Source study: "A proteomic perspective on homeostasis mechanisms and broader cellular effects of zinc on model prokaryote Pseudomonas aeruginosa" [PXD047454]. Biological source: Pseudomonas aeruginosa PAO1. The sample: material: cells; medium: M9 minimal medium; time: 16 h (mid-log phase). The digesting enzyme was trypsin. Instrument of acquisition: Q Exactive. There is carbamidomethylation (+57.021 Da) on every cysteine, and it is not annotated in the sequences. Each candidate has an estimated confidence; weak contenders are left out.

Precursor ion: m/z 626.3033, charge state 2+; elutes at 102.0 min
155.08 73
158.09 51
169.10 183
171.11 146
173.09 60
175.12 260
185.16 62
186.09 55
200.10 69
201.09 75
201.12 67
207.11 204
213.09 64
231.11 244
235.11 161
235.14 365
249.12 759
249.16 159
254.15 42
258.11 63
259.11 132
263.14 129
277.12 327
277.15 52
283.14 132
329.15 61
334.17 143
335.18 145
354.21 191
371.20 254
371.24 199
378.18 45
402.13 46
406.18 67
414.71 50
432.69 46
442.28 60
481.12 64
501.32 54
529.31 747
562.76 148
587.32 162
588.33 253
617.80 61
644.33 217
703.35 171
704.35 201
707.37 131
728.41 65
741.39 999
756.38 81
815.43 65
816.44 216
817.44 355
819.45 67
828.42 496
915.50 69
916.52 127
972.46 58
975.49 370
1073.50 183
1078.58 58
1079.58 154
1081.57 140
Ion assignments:
mz,ion
175.12,y1
371.24,y3
442.28,y4
529.31,y5
644.33,y6
741.39,y7
371.20,y7^2
828.42,y8
414.71,y8^2
975.49,y9
277.12,b2
158.09,y1-NH3
354.21,y3-NH3
259.11,b2-H2O
406.18,b3-H2O
249.12,a2
169.10,int. AP
207.11,int. FS-CO
213.09,int. PD
235.11,int. FS
Candidate sequences:
- EFFSPDSAPVR: 0.99
PTMs: none
Elemental formula: C57H82N14O18
Calculated mass: 1250.5932 Da
Precursor mass error: -0.9 ppm
Protein: Riboflavin biosynthesis protein (ribF, Q9HVM3)